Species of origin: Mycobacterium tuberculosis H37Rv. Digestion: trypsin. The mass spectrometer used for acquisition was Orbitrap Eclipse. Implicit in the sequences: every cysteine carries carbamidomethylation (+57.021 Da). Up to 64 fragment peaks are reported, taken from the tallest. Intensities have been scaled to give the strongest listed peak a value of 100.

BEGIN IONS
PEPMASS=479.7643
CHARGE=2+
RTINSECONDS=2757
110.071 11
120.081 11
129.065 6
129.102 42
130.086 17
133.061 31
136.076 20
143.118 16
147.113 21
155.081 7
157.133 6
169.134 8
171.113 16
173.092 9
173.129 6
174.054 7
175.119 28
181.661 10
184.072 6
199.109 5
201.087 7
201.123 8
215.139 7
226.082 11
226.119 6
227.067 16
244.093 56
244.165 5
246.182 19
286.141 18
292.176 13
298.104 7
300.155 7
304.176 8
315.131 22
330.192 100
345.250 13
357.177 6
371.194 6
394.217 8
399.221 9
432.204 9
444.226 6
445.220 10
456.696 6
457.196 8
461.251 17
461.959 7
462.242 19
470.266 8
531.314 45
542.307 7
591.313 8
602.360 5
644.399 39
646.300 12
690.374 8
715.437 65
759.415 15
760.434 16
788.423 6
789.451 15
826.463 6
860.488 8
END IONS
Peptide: DQAIGEVVK (99%)
Mods: none; Formula: C41H71N11O15; Theoretical neutral mass: 957.5131 Da; Bond coverage: 6 of 8; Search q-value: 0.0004; From protein: Mce-family protein Mce1B (mce1B, O07414); Precursor neutral mass: 957.514 Da; Order not shown by the fragments: D1-Q2, G5-E6
Interpreted peaks:
mz,ion
129.102,y1-H2O
130.086,y1-NH3
147.113,y1
226.082,b2-H2O
227.067,b2-NH3
244.093,b2
246.182,y2
286.141,internal GEV
298.104,b3-NH3
300.155,internal IGE
315.131,b3
345.250,y3
371.194,internal AIGE
531.314,y5
644.399,y6
715.437,y7
826.463,y8-NH3